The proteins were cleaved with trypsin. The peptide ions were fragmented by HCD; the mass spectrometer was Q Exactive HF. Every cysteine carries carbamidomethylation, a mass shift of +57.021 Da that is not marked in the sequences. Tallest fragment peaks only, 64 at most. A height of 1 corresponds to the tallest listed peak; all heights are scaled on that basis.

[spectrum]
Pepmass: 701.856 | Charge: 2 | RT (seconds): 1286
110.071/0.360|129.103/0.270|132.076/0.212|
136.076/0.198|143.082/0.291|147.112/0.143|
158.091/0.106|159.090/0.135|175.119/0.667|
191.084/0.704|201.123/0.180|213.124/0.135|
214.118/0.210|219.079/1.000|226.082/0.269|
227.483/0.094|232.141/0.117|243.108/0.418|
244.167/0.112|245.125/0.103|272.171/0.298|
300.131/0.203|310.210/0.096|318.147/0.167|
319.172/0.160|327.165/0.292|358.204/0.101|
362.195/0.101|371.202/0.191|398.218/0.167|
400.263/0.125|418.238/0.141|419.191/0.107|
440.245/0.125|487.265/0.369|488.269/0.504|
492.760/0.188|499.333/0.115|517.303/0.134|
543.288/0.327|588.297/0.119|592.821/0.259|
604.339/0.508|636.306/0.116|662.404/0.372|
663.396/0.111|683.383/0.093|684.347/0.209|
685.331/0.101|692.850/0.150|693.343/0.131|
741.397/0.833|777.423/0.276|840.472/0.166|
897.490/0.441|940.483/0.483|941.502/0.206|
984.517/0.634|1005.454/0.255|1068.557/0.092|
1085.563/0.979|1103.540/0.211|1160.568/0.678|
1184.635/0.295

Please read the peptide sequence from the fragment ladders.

The neutral mass calculated from the precursor m/z 701.856 and charge 2+ is 1401.697 Da.

y ladder, starting at 19.018 for water plus a proton, read from the C-terminus:
y1 175.119: +156.101 = R
y3 319.172: +144.053 = perhaps G + S (order unknown)
y4 418.238: +99.066 = V
y5 517.303: +99.065 = V
y6 604.339: +87.036 = S
y7 741.397: +137.058 = H
y8 840.472: +99.075 = V
y9 897.490: +57.018 = G
y10 984.517: +87.027 = S
y11 1085.563: +101.046 = T
y12 1184.635: +99.072 = V
Beyond the last y ion, up to the whole peptide (MH+): 218.07 = perhaps A + M(+15.99), or M + S (order unknown)

The b series is read from the N-terminus and starts from a proton (1.007):
b2 219.079: +218.072 = perhaps A + M(+15.99), or M + S (order unknown)
b3 318.147: +99.068 = V
b4 419.191: +101.044 = T

From these steps alone: [218.072]VTSGVHSVV[144.053]R.

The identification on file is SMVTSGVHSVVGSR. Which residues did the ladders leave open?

218.072 = SM (calculated 218.073)
144.053 = GS (calculated 144.053)
Total: 1401.703 Da calculated, 1401.697 Da from the precursor.

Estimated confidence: 99%
Assignments:
imm H: 110.071
y1-NH3: 158.091
y1: 175.119
a2: 191.084
int VT: 201.123
b2: 219.079
y2-NH3: 245.125
b3: 318.147
y3: 319.172
y7-H2O^2: 362.195
y7^2: 371.202
y4: 418.238
b4: 419.191
y9-H2O^2: 440.245
y10^2: 492.760
y5: 517.303
y11^2: 543.288
y12^2: 592.821
y6: 604.339
precursor-H2O^2: 692.850
precursor-NH3^2: 693.343
y7: 741.397
y8: 840.472
y9: 897.490
y10: 984.517
y11: 1085.563
y12: 1184.635